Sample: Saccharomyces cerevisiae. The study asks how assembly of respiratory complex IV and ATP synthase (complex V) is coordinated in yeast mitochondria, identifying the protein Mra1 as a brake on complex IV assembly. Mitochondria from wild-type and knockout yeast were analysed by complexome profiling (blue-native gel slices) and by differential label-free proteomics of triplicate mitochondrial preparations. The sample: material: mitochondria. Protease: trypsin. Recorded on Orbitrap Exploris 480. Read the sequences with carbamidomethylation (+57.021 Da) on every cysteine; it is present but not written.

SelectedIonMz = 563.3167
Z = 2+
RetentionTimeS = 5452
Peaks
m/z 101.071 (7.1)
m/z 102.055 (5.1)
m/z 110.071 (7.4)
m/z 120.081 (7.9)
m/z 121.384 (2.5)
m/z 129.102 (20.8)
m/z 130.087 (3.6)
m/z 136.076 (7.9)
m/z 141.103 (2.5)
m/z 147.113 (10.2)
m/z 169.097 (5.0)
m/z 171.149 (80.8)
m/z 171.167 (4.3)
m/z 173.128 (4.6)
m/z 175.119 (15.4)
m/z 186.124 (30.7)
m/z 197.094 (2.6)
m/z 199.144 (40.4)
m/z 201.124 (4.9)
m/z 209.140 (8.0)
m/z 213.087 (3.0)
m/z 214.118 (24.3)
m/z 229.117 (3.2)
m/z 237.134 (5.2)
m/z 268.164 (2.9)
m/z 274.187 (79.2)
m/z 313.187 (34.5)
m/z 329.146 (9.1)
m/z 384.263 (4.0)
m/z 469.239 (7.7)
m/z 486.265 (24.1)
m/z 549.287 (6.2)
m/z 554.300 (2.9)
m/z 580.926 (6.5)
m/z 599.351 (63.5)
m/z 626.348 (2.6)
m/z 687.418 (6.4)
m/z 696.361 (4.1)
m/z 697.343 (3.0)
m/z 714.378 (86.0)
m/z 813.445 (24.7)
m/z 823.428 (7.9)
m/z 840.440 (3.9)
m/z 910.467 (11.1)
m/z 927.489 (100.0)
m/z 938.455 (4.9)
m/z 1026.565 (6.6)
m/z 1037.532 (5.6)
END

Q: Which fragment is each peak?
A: 927.489 -> y8 | 714.378 -> y6 | 171.149 -> a2 | 274.187 -> y2 | 599.351 -> y5 | 199.144 -> b2 | 313.187 -> b3 | 186.124 -> int. VN-CO | 813.445 -> y7 | 214.118 -> int. VN | 486.265 -> y4 | 175.119 -> y1 | 910.467 -> y8-NH3 | 329.146 -> int. NVD | 469.239 -> y4-NH3 | 1026.565 -> y9 | 201.124 -> int. DL-CO | 696.361 -> y6-H2O | 229.117 -> int. DL | 213.087 -> int. PD

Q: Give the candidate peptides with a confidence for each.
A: VVNVDLPDVR (confidence 99%)